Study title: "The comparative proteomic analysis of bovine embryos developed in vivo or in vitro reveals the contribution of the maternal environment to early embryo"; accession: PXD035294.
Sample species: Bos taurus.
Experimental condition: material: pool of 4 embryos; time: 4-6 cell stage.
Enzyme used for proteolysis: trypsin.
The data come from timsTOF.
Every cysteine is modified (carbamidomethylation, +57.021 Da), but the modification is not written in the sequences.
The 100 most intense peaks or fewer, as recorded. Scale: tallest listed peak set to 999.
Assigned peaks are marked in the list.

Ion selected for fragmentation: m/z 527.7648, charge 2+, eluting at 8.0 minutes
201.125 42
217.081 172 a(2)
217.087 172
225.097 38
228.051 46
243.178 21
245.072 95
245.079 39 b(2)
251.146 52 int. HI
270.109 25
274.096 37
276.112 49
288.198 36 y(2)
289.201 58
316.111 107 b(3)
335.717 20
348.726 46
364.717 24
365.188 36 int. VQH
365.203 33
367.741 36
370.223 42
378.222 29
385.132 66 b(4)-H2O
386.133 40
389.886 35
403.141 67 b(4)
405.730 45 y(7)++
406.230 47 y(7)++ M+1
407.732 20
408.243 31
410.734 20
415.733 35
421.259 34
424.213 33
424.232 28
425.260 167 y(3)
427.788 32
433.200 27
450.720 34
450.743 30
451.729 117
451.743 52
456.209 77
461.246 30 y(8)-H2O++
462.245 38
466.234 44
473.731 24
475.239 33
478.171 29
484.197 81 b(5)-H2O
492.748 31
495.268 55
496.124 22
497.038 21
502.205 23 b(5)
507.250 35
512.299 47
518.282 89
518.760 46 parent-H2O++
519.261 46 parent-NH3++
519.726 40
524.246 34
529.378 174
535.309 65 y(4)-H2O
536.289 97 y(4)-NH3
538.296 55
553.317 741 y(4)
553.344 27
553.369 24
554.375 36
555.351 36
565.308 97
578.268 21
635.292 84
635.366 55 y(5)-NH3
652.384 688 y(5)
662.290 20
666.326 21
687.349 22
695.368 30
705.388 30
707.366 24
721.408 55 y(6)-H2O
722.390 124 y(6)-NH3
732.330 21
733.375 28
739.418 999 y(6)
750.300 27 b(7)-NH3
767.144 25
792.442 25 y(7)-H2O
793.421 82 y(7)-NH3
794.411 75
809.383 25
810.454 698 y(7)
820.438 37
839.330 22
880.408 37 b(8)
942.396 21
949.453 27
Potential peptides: {"DEASVQHIR": "firm"}
Chemical formula: C43H71N15O16
Theoretical neutral mass: 1053.5203 Da
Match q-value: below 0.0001
Residues the ladder does not order: D1-E2